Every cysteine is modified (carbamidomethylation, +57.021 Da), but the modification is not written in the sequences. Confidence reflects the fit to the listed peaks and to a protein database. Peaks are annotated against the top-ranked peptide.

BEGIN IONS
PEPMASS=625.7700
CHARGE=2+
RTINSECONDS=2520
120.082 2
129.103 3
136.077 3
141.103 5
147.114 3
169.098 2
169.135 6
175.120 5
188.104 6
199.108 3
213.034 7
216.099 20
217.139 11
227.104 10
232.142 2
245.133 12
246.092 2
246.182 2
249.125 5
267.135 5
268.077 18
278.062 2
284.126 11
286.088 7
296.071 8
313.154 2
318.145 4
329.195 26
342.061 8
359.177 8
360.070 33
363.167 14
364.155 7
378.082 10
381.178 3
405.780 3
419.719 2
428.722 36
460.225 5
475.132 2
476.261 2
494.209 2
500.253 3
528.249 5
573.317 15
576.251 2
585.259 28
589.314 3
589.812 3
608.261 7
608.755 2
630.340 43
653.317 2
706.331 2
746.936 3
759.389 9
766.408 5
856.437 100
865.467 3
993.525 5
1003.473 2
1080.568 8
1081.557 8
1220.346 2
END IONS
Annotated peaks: y8 = 856.437; y6 = 630.340; y8++ = 428.722; y3 = 329.195; y5 = 573.317; int PEG = 284.126; int PE = 227.104; y7 = 759.389; y1 = 175.120; int PEGPF = 528.249; int PEGP = 381.178; int PE-CO = 199.108; y4 = 476.261; y9 = 1003.473; y8-H2O++ = 419.719; imm. F = 120.082; y2 = 232.142
Putative IDs:
1. CSM[Oxidation]PEGPFPGR (confidence 90%)
Modified residues: oxidation on M3
Elemental formula: C52H79N15O17S2
Share of listed intensity explained: 47%
Bonds covered: 9 of 10
Source protein: Protocadherin beta-16 (PCDHB16, Q9NRJ7)
Residues: 725-735
Precursor neutral mass: 1249.525 Da

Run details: Taxon: Homo sapiens. Protease used: trypsin. The method of fragmentation was HCD.